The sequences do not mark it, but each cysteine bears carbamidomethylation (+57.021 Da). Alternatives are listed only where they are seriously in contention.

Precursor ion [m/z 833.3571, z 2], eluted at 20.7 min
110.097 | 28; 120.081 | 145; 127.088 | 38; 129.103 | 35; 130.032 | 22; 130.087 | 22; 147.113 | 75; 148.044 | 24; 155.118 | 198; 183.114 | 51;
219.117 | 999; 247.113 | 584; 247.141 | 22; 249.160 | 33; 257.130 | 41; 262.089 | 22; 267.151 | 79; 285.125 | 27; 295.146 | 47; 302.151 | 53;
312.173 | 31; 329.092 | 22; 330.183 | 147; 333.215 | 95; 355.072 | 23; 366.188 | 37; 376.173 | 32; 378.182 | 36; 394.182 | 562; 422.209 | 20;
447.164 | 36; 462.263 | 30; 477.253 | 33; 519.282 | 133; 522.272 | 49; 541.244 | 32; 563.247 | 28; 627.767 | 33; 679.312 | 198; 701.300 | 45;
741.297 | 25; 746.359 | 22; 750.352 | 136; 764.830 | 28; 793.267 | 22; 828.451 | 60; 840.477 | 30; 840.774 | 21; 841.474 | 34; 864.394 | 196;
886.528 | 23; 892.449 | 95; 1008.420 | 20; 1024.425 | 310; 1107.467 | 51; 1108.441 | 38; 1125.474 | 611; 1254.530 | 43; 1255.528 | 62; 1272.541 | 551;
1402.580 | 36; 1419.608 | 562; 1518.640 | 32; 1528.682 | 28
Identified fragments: [(147.11, "y1"), (333.22, "y3"), (462.26, "y4"), (519.28, "y5"), (679.31, "y6"), (750.35, "y7"), (864.39, "y8"), (1024.43, "y9"), (1125.47, "y10"), (563.25, "y10²⁺"), (1272.54, "y11"), (1419.61, "y12"), (247.11, "b2"), (394.18, "b3"), (541.24, "b4"), (129.10, "y1-H2O"), (130.09, "y1-NH3"), (1107.47, "y10-H2O"), (1108.44, "y10-NH3"), (1254.53, "y11-H2O"), (1255.53, "y11-NH3"), (627.77, "y11-H2O²⁺"), (1402.58, "y12-NH3"), (701.30, "y12-H2O²⁺"), (183.11, "b2-CH4SO"), (330.18, "b3-CH4SO"), (376.17, "b3-H2O"), (477.25, "b4-CH4SO"), (219.12, "a2"), (366.19, "a3"), (262.09, "int TC"), (267.15, "int FF-CO"), (295.15, "int FF"), (120.08, "imm F")]
Proposed peptides:
* M[Oxidation]VFFTCNACGESVK (confident)
PTMs: oxidation on M1; Chemical formula: C70H108N18O23S3; Monoisotopic mass: 1664.6997 Da; Mass error: -0.0 ppm; Source protein: Cell growth-regulating nucleolar protein (LYAR, Q9NX58); Position in protein: 1-14; Taxon: Homo sapiens; Stretches of unproven order: M1-V2, S12-V13

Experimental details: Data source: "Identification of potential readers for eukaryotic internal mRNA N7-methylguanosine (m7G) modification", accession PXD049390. Taxonomy: Homo sapiens. Experimental condition: strain: HepG2; material: cell lysate; extract: biotinylated RNA probe streptavidin pull-down; fraction: gel band 05. Proteins were digested with trypsin. Recorded on Orbitrap Fusion Lumos.